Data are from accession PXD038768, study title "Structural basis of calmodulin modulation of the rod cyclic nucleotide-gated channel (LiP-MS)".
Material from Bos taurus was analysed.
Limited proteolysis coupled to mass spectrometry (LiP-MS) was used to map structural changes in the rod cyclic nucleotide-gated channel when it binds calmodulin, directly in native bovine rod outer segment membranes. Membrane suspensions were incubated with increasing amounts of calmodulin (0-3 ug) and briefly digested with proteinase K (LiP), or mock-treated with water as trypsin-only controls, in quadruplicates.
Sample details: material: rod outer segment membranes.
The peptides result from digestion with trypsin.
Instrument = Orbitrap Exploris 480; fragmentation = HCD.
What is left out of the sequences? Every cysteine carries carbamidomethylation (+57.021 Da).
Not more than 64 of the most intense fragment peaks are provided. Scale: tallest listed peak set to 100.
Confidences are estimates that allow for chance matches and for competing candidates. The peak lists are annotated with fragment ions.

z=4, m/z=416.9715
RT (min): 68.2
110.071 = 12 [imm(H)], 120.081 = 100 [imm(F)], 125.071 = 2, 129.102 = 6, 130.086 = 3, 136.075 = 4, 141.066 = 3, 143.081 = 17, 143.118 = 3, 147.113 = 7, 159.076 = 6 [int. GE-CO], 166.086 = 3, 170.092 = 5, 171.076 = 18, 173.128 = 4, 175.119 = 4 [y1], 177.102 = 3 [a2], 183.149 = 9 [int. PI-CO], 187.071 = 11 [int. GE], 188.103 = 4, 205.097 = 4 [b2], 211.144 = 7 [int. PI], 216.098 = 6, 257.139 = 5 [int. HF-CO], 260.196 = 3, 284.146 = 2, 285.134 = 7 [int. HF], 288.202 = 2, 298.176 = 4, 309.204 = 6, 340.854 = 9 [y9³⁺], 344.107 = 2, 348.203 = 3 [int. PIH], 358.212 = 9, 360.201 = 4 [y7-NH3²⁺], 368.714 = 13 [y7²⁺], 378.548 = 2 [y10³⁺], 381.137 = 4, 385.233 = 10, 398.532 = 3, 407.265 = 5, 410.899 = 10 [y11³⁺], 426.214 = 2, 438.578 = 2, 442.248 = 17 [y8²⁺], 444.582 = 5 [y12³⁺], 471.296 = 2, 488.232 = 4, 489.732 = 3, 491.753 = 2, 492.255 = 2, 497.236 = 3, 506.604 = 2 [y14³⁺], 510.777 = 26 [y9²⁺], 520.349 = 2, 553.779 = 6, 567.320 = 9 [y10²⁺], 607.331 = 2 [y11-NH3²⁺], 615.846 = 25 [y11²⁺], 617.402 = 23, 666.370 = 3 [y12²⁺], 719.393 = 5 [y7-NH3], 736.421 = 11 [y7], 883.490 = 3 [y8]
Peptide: FGETPIHFPGGRPPR
P(correct): 99%
Share of listed intensity explained: 63%
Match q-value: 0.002
From protein: Retinal guanylyl cyclase 2 (GUCY2F, O02740)
Protein positions: 433-447
Precursor neutral mass: 1663.857 Da
Order taken from the database: P9-P14